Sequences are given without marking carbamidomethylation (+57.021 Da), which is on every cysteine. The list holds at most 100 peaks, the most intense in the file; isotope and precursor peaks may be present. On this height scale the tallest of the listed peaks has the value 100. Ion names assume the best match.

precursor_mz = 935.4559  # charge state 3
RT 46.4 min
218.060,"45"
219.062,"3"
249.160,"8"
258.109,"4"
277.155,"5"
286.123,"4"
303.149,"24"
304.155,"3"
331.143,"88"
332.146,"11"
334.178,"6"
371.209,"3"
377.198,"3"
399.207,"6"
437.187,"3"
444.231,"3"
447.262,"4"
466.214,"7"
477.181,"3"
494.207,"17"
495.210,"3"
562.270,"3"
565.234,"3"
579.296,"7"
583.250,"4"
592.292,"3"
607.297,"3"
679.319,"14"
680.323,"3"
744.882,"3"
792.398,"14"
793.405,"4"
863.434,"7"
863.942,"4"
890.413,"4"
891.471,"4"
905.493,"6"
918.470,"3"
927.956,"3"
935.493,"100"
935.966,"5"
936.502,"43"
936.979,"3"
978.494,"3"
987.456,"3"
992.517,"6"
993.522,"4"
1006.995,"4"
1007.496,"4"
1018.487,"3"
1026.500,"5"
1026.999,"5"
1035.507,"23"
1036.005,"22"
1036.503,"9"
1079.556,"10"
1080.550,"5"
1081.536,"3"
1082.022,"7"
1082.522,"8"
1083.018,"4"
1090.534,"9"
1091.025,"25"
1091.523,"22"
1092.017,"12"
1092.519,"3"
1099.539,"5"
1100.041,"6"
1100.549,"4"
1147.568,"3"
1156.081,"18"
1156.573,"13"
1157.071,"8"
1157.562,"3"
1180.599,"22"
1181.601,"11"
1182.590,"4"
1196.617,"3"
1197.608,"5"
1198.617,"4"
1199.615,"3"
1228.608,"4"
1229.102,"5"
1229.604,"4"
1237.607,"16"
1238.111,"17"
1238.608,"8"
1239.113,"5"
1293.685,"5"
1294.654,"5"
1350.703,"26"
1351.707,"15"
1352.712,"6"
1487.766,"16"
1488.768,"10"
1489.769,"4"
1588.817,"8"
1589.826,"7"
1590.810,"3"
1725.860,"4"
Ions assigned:
377.198: y3
592.292: y5
679.319: y6
792.398: y7
905.493: y8
992.517: y9
1079.556: y10
1180.599: y11
1293.685: y12
1350.703: y13
1487.766: y14
1588.817: y15
1725.860: y16
863.434: y16++
927.956: y17++
978.494: y18++
1035.507: y20++
1099.539: y21++
1156.081: y22++
1237.607: y23++
218.060: b2
331.143: b3
494.207: b4
607.297: b5
1006.995: b19++
1026.500: y20-H2O++
1090.534: y21-H2O++
1091.025: y21-NH3++
1147.568: y22-NH3++
1228.608: y23-H2O++
303.149: a3
466.214: a4
579.296: a5
249.160: internal IY-CO
277.155: internal IY
334.178: internal GIY
447.262: internal GIYL
219.062: b2 13C
304.155: a3 13C
332.146: b3 13C
495.210: b4 13C
680.323: y6 13C
793.405: y7 13C
863.942: y16++ 13C
993.522: y9 13C
1007.496: b19++ 13C
1026.999: y20-H2O++ 13C
1036.005: y20++ 13C
1036.503: y20++ 13C2
1091.523: y21-NH3++ 13C
1092.017: y21-NH3++ 13C2
1092.519: y21-NH3++ 13C3
1100.041: y21++ 13C
1100.549: y21++ 13C2
1156.573: y22++ 13C
1157.071: y22++ 13C2
1157.562: y22++ 13C3
1181.601: y11 13C
1229.102: y23-H2O++ 13C
1229.604: y23-H2O++ 13C2
1238.111: y23++ 13C
1238.608: y23++ 13C2
1239.113: y23++ 13C3
1351.707: y13 13C
1352.712: y13 13C2
1488.768: y14 13C
1489.769: y14 13C2
1589.826: y15 13C
Ranked matches: {"CGIYLQGGTEHTHGITSSLLSNTAMR": 0.99}
Theoretical neutral mass: 2803.3381 Da | Matched intensity: 73% | Bonds covered: 20 of 25 | Measured neutral mass: 2803.346 Da | Order not shown by the fragments: C1-G2, N22-T23, A24-R26

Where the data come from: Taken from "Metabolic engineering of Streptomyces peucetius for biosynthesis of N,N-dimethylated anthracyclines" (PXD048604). This one is from Streptomyces peucetius subsp. caesius. Enzymatic digestion was performed using trypsin. MS2 spectra: HCD, acquired on Q Exactive HF.